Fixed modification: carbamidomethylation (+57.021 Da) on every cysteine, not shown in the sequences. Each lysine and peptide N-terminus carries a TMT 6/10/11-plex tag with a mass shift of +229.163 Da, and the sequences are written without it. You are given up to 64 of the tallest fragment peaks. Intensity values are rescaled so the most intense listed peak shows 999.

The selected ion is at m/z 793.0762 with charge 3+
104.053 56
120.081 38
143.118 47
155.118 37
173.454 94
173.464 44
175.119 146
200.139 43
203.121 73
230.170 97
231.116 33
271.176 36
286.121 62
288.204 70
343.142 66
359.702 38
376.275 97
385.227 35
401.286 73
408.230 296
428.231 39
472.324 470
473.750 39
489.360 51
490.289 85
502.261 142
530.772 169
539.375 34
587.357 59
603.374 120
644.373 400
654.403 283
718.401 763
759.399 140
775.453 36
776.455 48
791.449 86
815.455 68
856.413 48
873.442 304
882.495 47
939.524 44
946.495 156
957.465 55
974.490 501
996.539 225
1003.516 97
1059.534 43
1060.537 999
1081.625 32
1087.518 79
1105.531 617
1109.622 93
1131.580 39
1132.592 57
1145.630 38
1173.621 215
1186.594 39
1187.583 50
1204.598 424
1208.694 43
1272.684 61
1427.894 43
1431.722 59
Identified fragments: 175.119: y1 +R; 288.204: y2 +L; 401.286: y3 +I; 472.324: y4 +A; 587.357: y5 +N[+0.9840]; 644.373: y6 +G; 759.399: y7 +D; 873.442: y8 +N; 974.490: y9 +T; 1105.531: y10 +M; 1204.598: y11 +V; 1431.722: y14 +GGI; 490.289: b2 +M[+15.9949]L; 603.374: b3 +L; 718.401: b4 +D; 815.455: b5 +P; 946.495: b6 +M; 1003.516: b7 +G; 1060.537: b8 +G; 1173.621: b9 +I; 1272.684: b10 +V; 271.176: y2-NH3; 856.413: y8-NH3; 957.465: y9-NH3; 1087.518: y10-H2O; 1186.594: y11-H2O; 1187.583: y11-NH3; 539.375: b3-CH4SO; 654.403: b4-CH4SO; 882.495: b6-CH4SO; 996.539: b8-CH4SO; 1109.622: b9-CH4SO; 1208.694: b10-CH4SO; 1145.630: a9; 203.121: VM-CO internal; 231.116: VM internal; 286.121: PMG internal; 343.142: PMGG internal; 104.053: imm(M); 230.170: cleaved tag
Rank 1: M[+15.9949]LLDPMGGIVMTNDGN[+0.9840]AILR - 99%
Precursor mass error: +0.6 ppm; Bond coverage: 18 of 19; Protein: T-complex protein 1 subunit gamma (CCT3, P49368); Position in protein: 49-68; Organism: Homo sapiens; Observed mass: 2376.207 Da; Stretches of unproven order: M1-L2

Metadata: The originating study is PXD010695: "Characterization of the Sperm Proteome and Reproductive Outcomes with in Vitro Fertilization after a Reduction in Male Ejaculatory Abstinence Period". Origin (species): Homo sapiens. Experimental condition: material: sperm from semen; clinical group: normal. Proteolysis was carried out with trypsin. The fragmentation method was HCD, and the measurements were made on Orbitrap Fusion.